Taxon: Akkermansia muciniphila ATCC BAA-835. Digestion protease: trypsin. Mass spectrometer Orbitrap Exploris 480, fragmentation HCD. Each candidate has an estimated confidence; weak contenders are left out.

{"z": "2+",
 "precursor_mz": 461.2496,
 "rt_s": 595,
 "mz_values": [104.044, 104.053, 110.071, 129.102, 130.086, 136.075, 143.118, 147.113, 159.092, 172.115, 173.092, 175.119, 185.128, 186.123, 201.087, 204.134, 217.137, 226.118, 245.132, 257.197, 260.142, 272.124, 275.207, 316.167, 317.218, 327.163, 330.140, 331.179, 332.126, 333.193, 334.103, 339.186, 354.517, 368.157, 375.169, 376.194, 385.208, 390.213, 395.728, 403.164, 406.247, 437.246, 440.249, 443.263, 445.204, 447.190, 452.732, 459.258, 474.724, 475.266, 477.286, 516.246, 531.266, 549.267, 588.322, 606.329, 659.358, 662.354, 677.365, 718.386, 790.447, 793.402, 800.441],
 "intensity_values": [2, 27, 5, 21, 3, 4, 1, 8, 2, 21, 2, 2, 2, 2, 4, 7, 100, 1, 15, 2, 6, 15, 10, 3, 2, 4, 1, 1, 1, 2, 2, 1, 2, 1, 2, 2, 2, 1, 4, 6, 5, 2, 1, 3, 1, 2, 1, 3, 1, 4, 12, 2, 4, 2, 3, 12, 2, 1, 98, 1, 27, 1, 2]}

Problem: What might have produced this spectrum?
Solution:
* MIAEAMKK | very high

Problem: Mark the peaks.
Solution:
m/z 104.053: imm M
m/z 129.102: y1-H2O
m/z 130.086: y1-NH3
m/z 147.113: y1
m/z 173.092: int(AE-CO)
m/z 185.128: int(IA)
m/z 201.087: int(AE)
m/z 217.137: a2
m/z 245.132: b2
m/z 257.197: y2-H2O
m/z 260.142: int(MK)
m/z 272.124: int(AEA)
m/z 275.207: y2
m/z 316.167: b3
m/z 331.179: int(AMK)
m/z 332.126: int(EAM)
m/z 339.186: y6 2+
m/z 385.208: int(IAEA)
m/z 395.728: y7 2+
m/z 403.164: int(AEAM)
m/z 406.247: y3
m/z 452.732: precursor-NH3 2+
m/z 477.286: y4
m/z 516.246: b5
m/z 588.322: y5-H2O
m/z 606.329: y5
m/z 659.358: y6-H2O
m/z 677.365: y6
m/z 790.447: y7